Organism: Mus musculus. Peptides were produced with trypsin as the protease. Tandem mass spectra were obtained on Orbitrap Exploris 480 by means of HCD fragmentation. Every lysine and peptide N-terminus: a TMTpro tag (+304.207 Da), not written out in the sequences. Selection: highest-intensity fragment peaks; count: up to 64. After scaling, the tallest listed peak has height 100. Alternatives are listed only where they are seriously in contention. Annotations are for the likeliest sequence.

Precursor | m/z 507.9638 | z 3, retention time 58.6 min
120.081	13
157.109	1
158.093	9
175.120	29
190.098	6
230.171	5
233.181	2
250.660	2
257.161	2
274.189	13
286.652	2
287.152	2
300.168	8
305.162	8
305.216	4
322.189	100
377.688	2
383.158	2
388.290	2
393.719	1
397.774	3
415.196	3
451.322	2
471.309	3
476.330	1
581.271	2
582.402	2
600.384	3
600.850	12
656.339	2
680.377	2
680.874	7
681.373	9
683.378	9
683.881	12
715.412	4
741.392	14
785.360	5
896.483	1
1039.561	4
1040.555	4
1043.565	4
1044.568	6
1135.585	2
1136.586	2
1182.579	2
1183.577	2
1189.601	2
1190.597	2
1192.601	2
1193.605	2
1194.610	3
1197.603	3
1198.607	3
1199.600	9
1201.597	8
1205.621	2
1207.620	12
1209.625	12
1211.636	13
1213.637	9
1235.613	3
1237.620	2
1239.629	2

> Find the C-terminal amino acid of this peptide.
R, that is, arginine.

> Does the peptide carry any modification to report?
Modifications to report: none.

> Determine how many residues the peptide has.
8 residues long.

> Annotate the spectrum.
immonium F (120.08); y1-H2O (157.11); y1-NH3 (158.09); y1 (175.12); y2-NH3 (305.16); whole tag (305.22); y2 (322.19); b2^2+ (397.77); b3^2+ (471.31); y5 (581.27); b6^2+ (600.85); y7 (785.36)

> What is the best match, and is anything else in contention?
KGFGSDFR
Estimated probability: 98%

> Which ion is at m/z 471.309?
That's b3^2+ at m/z 471.309, in other words the first 3 residues (KGF), charge 2+.

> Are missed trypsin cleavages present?
The sequence shows 1: after K1.

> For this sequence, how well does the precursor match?
Theory gives m/z 507.9605; the error is then +6.5 ppm.